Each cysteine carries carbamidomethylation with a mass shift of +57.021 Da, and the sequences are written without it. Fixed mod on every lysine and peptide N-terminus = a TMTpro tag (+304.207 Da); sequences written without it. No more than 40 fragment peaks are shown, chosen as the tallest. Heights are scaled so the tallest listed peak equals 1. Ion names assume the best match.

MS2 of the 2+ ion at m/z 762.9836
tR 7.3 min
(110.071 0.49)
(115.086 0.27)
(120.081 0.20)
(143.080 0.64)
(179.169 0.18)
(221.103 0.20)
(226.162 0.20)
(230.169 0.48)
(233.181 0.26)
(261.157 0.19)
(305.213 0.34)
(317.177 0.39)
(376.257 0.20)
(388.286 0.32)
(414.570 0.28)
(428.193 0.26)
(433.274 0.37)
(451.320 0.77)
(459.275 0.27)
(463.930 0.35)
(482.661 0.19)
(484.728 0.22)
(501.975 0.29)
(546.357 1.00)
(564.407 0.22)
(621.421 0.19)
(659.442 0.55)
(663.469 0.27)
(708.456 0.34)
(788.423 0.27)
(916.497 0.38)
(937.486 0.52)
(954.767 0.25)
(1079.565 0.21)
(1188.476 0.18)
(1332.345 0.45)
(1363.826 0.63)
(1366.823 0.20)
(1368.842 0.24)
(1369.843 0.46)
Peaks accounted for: 305.213: cleaved tag | 433.274: b2 | 451.320: y1 | 546.357: b3 | 564.407: y2 | 621.421: y3 | 659.442: b4 | 708.456: y4
Call: GALLGTSGLK
Reliability: near certain, 99%
Mods: only the fixed ones | Elemental formula: C56[13C]14H123N13[15N]4O19 | Monoisotopic mass: 1523.9532 Da | Cleavages seen: 7 of 9 | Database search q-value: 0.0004 | Protein match: Death-associated protein kinase 3 (DAPK3, O43293) | Organism: Homo sapiens | Precursor neutral mass: 1523.953 Da | Order not shown by the fragments: G1-A2, G5-T6

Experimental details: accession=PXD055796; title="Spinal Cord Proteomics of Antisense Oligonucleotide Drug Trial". The biological material was derived from Homo sapiens. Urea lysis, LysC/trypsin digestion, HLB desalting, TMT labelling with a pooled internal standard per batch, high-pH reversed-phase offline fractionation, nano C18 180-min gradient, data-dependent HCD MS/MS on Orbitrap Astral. The sample: run type: fraction series; material: spinal cord tissue; extract: high-pH reversed-phase peptide fraction; fraction: 28. Proteolytic enzyme: trypsin. Fragmentation by HCD; spectra measured on Orbitrap Astral.